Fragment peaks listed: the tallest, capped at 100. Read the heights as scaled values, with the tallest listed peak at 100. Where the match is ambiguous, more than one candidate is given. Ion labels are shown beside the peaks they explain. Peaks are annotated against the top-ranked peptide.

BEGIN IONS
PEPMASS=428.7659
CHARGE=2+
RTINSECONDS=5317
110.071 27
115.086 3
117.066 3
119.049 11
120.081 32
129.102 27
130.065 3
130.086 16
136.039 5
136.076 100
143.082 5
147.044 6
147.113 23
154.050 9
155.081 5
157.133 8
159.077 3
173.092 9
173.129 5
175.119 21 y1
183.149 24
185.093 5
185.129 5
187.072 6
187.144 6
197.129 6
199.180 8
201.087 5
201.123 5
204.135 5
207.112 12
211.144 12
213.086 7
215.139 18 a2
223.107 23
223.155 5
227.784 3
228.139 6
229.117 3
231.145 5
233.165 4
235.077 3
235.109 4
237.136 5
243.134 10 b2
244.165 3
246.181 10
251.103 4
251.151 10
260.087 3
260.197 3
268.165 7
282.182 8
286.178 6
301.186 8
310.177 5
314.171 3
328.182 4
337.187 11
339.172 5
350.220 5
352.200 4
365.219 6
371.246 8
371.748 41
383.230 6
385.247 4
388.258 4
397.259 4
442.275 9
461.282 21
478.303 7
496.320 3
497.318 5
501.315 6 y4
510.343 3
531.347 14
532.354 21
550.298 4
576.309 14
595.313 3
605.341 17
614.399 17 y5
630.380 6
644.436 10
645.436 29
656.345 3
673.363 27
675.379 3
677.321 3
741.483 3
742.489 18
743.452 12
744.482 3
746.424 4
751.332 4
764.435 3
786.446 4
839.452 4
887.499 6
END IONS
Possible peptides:
#1 LELNLVR: 55%
#2 anything else: 45%
Neutral mass: 855.517 Da
Probable second peptide in the scan: YAEIVHLTLPDGTKR [z=4] - b2 235.11, y4 461.28, y5 576.31, y6 673.36, y7 786.45, y8 887.50

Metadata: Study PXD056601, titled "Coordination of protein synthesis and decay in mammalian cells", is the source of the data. The biological material was derived from Mus musculus. Digestion protease: trypsin. Fragment spectra were generated by HCD and measured on Orbitrap Exploris 480.